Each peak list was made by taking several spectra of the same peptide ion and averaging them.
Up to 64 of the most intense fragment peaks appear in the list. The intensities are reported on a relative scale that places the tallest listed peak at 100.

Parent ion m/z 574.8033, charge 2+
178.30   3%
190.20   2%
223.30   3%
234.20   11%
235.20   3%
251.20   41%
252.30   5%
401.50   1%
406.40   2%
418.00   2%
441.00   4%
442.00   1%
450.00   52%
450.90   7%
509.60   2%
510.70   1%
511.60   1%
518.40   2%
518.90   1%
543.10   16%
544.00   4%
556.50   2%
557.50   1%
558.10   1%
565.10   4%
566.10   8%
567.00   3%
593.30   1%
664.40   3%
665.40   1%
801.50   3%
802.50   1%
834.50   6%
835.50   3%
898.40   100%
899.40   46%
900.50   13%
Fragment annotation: 664.40 -> y6, 801.50 -> y7 +H, 898.40 -> y8 +P, 450.00 -> y8++, 518.40 -> y9++ +H, 251.20 -> b2 +LH, 234.20 -> b2-NH3, 223.30 -> a2, 665.40 -> y6 isotope, 802.50 -> y7 isotope, 899.40 -> y8 isotope
Shortlist: {"LHPHAM(ox)ASLR": 0.99}
PTMs: oxidation on M6
Chemical formula: C49H81N17O13S
Calculated mass: 1147.5920 Da
Matched intensity: 73%
Bond coverage: 4 of 9
Taxon: Rattus norvegicus
Stretches of unproven order: A5-R10

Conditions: The biological material was derived from Rattus norvegicus. Fragmentation was carried out by CID. Fragment masses are of low resolution, good to about 0.5 m/z.